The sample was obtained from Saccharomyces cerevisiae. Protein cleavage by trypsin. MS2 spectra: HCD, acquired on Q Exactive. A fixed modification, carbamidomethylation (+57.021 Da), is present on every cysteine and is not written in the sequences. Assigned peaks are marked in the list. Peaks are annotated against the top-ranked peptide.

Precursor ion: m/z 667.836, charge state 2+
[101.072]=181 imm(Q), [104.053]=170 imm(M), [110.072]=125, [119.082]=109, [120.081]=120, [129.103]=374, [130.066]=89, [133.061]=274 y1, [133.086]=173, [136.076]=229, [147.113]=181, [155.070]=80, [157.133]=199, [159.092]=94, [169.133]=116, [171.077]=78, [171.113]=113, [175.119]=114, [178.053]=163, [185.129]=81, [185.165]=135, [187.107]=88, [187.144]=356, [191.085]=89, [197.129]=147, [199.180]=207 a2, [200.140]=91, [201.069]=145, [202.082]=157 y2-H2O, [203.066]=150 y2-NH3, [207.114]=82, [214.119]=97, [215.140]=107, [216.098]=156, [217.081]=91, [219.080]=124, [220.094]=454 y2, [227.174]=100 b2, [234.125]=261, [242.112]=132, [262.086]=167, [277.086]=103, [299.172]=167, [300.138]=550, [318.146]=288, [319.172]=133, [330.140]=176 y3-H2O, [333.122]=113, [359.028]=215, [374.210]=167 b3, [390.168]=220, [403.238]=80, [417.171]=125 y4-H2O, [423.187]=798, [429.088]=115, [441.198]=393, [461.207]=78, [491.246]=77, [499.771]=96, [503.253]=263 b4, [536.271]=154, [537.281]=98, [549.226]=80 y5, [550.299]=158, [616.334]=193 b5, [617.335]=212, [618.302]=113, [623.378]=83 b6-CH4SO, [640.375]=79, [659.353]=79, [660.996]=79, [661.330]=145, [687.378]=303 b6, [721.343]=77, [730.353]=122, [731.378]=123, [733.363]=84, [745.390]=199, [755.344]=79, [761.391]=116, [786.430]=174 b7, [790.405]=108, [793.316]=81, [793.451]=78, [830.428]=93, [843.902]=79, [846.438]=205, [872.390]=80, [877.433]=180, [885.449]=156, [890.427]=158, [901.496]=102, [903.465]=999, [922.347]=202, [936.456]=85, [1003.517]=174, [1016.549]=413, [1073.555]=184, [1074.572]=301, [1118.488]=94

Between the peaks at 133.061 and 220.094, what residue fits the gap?
Here the gap is 87.033, a match for serine (S) with its residue mass of 87.032.

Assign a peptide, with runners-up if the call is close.
LIM[+15.9949]ELAVNSQSN
Certainty: near certain

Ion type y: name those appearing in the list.
y1, y2 and y5.

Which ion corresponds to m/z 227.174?
The signal at m/z 227.174 is annotated b2: the first 2 residues (LI), charge 1+.

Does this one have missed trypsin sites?
Zero.